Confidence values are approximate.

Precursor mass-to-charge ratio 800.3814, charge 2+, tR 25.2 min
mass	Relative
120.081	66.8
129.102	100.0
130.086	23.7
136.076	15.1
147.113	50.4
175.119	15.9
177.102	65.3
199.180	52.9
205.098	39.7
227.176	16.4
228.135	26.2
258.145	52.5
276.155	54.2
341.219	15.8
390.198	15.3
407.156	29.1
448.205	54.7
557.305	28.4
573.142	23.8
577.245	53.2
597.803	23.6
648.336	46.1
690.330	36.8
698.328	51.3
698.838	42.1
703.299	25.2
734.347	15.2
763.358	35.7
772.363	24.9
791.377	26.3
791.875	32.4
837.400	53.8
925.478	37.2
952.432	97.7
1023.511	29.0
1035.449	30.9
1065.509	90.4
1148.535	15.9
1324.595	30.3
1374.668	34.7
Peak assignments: y1 = 147.113, y2 = 276.155, y4 = 448.205, y5 = 577.245, y6 = 690.330, y7 = 837.400, y8 = 952.432, y9 = 1065.509, y12^2+ = 698.328, b2 = 205.098, b4 = 407.156, b6 = 648.336, b7 = 763.358, b9 = 1023.511, b12 = 1324.595, y1-H2O = 129.102, y1-NH3 = 130.086, y2-H2O = 258.145, a2 = 177.102, parent-H2O^2+ = 791.377, parent-NH3^2+ = 791.875, Imm-F = 120.081
Best candidate: GFSDKLDFLEGDQ(deam)K, confident, 99%
Calculated monoisotopic mass: 1598.7464 Da; Explained intensity: 71%; Bond coverage: 10 of 13; Species: Homo sapiens; Order taken from the database: G1-F2, S3-D4, G11-D12

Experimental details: Sampled organism(s): Homo sapiens. Conditions of this sample: run type: fraction series; strain: HEK293; material: cells; fraction: 06. The digestion used trypsin. Method used for fragmentation: HCD.